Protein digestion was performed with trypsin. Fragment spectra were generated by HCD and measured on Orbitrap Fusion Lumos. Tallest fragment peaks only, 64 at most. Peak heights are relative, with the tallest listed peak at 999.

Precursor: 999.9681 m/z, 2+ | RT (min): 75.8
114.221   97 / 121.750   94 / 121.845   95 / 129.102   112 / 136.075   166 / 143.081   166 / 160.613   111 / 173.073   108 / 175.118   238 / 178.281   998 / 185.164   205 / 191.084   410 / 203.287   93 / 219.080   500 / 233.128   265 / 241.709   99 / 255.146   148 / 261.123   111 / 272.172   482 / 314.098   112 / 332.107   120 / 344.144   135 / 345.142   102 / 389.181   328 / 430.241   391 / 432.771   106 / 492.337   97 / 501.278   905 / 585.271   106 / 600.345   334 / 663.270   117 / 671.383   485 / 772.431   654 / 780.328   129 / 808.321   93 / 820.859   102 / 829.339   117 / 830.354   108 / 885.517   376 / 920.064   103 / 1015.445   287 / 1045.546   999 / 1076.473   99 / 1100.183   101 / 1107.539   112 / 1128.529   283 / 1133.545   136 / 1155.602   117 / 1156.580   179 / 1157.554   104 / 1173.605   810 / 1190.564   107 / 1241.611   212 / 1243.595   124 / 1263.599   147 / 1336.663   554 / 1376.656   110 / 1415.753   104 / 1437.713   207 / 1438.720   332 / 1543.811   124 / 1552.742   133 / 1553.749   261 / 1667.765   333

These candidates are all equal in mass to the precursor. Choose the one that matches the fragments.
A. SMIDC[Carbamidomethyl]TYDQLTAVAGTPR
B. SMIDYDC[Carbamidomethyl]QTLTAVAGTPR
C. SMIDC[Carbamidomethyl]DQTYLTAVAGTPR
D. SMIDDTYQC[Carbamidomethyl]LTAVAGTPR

The answer is D. Match counts for b and y ions: 11 for A, 11 for B, 11 for C and 16 for D.

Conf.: 0.99
Fragment ions: 175.118: y1, 272.172: y2, 430.241: y4, 501.278: y5, 600.345: y6, 671.383: y7, 772.431: y8, 885.517: y9, 1045.546: y10, 1173.605: y11, 1336.663: y12, 1437.713: y13, 1552.742: y14, 1667.765: y15, 219.080: b2, 663.270: b6, 255.146: y2-NH3, 1155.602: y11-H2O, 1156.580: y11-NH3, 808.321: b7-H2O, 191.084: a2, 314.098: internal DDT-H2O, 332.107: internal DDT, 344.144: internal IDD, 136.075: immonium Y, 1438.720: y13 isotope